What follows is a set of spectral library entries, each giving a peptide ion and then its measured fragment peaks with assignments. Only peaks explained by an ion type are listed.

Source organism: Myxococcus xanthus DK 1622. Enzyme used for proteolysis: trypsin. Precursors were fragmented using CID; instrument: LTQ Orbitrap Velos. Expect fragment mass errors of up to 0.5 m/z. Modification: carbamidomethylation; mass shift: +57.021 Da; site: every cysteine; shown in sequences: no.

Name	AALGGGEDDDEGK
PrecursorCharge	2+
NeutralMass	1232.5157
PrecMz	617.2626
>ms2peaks
370.4: 7 "b5"
546.4: 100 "y11^2"
556.3: 9 "b7"
608.7: 9 "parent-H2O^2"
678.4: 9 "y6"
864.5: 14 "y8"
921.5: 25 "y9"
978.4: 55 "y10"
979.3: 16 "y10 M+1"
Assignment confidence: confident

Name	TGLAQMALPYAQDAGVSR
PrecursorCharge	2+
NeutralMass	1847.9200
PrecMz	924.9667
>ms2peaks
471.4: 3 "b5"
489.5: 2 "y5"
584.3: 3 "b6-H2O"
585.5: 4 "b6-NH3"
587.5: 3 "y6-NH3"
602.5: 4 "b6"
655.4: 7 "b7-H2O"
673.5: 7 "b7"
732.6: 4 "y7"
758.6: 5 "a8"
786.6: 23 "b8"
787.6: 10 "b8 M+1"
966.5: 3 "y9"
1046.7: 3 "b10"
1063.6: 100 "y10"
1064.8: 53 "y10 M+1"
1117.8: 2 "b11"
1176.7: 19 "y11"
1177.8: 11 "y11 M+1"
1247.8: 15 "y12"
1248.8: 8 "y12 M+1"
1378.9: 9 "y13"
1379.9: 3 "y13 M+1"
1506.9: 3 "y14"
1587.8: 2 "b16"
Assignment confidence: confident